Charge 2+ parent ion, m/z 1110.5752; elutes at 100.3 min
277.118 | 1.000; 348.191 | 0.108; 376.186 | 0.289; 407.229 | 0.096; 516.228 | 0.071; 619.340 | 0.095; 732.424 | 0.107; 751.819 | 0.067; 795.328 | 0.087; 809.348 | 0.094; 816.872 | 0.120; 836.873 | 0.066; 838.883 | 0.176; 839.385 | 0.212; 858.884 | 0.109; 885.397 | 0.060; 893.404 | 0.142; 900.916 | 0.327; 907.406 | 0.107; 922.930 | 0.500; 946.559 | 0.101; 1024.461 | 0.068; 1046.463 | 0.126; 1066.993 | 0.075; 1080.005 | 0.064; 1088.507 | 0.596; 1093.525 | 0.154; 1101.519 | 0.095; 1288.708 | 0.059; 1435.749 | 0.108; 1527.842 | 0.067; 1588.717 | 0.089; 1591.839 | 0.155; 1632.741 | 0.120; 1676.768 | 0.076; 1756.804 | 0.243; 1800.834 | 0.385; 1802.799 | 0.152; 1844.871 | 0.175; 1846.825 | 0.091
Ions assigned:
516.228 b5+
619.340 y6+
732.424 y7+
946.559 y9+
1288.708 y12+
1435.749 y13+
1527.842 y15-CH4SO+
1591.839 y15+
Peptide matches:
1) GTDELLGVM[Oxidation]DQVTIINSTLGK - 90%
Mods: oxidation on M9
Precursor error: +0.1 ppm
Intensity explained: 11%
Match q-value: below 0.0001
Protein: 2-amino-3-ketobutyrate coenzyme A ligase, mitochondrial (Gcat, O88986)
Position in protein: 242-262
Protein's organism: Mus musculus
Measured neutral mass: 2219.136 Da

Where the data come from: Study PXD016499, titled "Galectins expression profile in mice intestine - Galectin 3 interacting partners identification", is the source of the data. Organism: Mus musculus. The study asks whether glycolipid- and galectin-driven (GL-Lect) endocytosis operates in mouse intestinal enterocytes. Galectins in jejunum enterocyte lysates were enriched with lactose beads and identified by MS. His-tagged galectin-3 bound to jejunum (versus PBS alone) was pulled down with Ni-NTA to identify its binding partners. Sample conditions: strain: C57BL/6; material: jejunum enterocytes. Proteins were digested with trypsin. The peptide ions were fragmented by HCD.